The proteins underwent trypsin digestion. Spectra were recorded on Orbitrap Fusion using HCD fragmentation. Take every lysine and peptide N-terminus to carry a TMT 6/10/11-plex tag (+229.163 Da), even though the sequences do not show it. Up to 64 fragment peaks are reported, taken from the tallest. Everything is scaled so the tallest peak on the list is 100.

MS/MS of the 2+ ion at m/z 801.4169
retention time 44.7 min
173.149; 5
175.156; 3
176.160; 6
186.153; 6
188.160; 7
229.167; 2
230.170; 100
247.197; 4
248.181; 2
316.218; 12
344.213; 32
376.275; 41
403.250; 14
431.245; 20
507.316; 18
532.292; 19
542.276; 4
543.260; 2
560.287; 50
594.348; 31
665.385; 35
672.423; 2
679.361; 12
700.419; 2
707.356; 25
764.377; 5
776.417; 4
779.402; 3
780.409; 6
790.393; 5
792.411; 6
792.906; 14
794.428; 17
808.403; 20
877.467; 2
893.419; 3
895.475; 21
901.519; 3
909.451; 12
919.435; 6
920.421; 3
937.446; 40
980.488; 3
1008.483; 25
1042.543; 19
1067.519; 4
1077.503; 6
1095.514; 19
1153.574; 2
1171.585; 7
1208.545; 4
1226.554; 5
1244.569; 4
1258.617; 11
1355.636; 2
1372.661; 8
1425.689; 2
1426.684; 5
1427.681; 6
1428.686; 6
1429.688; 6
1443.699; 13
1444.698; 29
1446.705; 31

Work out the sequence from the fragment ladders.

A neutral mass of 1600.819 Da follows from the precursor at m/z 801.4169 with charge 2+.

y series, C-terminal end first, starting from the mass of water plus a proton (19.018):
y1 376.275: +357.257 = K(+229.16)
y2 507.316: +131.041 = M
y3 594.348: +87.032 = S
y4 665.385: +71.037 = A
y5 794.428: +129.043 = E
y6 895.475: +101.047 = T
y7 1042.543: +147.068 = F
y8 1171.585: +129.042 = E
y9 1258.617: +87.032 = S
Beyond the last y ion, up to the whole peptide (MH+): 343.21 = N with the terminal +229.16

The b series goes from the N-terminus, and its starting value is a proton (1.007):
b1 344.213: +343.206 = N with the terminal +229.16
b2 431.245: +87.032 = S
b3 560.287: +129.042 = E
b4 707.356: +147.069 = F
b5 808.403: +101.047 = T
b6 937.446: +129.043 = E
b7 1008.483: +71.037 = A
b8 1095.514: +87.031 = S
b9 1226.554: +131.040 = M
Step from the final b ion to the whole peptide (MH+ - H2O): 357.26 = K(+229.16)

With a calculated mass of 1600.817 Da, NSEFTEASMK is the matched peptide.

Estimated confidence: 0.99
Peaks accounted for: {"230.170": "intact tag", "316.218": "a1", "344.213": "b1", "376.275": "y1", "403.250": "a2", "431.245": "b2", "507.316": "y2", "532.292": "a3", "542.276": "b3-H2O", "543.260": "b3-NH3", "560.287": "b3", "594.348": "y3", "665.385": "y4", "679.361": "a4", "707.356": "b4", "776.417": "y5-H2O", "780.409": "a5", "790.393": "b5-H2O", "792.411": "precursor-H2O++", "792.906": "precursor-NH3++", "794.428": "y5", "808.403": "b5", "877.467": "y6-H2O", "895.475": "y6", "909.451": "a6", "919.435": "b6-H2O", "920.421": "b6-NH3", "937.446": "b6", "980.488": "a7", "1008.483": "b7", "1042.543": "y7", "1067.519": "a8", "1077.503": "b8-H2O", "1095.514": "b8", "1153.574": "y8-H2O", "1171.585": "y8", "1208.545": "b9-H2O", "1226.554": "b9", "1258.617": "y9"}